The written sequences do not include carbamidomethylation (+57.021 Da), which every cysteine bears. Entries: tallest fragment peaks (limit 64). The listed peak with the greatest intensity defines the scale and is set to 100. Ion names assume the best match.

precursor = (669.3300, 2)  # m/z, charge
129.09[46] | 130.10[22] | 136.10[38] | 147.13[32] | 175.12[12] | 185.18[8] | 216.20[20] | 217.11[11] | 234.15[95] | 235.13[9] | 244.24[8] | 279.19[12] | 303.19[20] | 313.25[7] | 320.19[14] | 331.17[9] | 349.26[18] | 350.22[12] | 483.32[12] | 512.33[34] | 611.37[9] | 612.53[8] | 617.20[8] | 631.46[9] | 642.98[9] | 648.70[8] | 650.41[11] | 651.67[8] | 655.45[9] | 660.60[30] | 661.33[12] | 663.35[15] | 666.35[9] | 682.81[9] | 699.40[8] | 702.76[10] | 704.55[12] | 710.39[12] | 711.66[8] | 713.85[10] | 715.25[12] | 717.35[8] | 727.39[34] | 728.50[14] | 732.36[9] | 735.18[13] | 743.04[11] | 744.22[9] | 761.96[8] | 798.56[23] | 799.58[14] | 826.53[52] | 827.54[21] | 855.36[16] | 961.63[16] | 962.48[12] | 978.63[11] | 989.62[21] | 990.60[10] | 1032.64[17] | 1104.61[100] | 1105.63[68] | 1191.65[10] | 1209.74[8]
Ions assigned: 147.13 -> y(1) +K, 234.15 -> y(2) +S, 349.26 -> y(3) +D, 512.33 -> y(4) +Y, 611.37 -> y(5) +V, 855.36 -> y(7) +PF, 320.19 -> b(2) +YR, 483.32 -> b(3) +Y, 727.39 -> b(5) +PF, 826.53 -> b(6) +V, 989.62 -> b(7) +Y, 1104.61 -> b(8) +D, 1191.65 -> b(9) +S, 129.09 -> y(1)-H2O, 216.20 -> y(2)-H2O, 331.17 -> y(3)-H2O, 303.19 -> b(2)-NH3, 710.39 -> b(5)-NH3, 699.40 -> a(5), 660.60 -> prec-H2O^2, 728.50 -> b(5) iso1, 827.54 -> b(6) iso1, 990.60 -> b(7) iso1, 1105.63 -> b(8) iso1
Call: YRYPFVYDSK [very strong]
Mods: none
Monoisotopic mass: 1336.6452 Da
Precursor error: +0.2 ppm
Bonds covered: 7 of 9
Protein: Apical membrane antigen AMA1 (TGME49_255260, S8GKS3)
Protein positions: 213-222

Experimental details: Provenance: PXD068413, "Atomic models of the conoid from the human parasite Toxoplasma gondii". Source species: Toxoplasma gondii. Proteins were subjected to digestion with trypsin. The experiment used Orbitrap Eclipse as its mass spectrometer. MS2 resolution: low (0.5 m/z tolerance).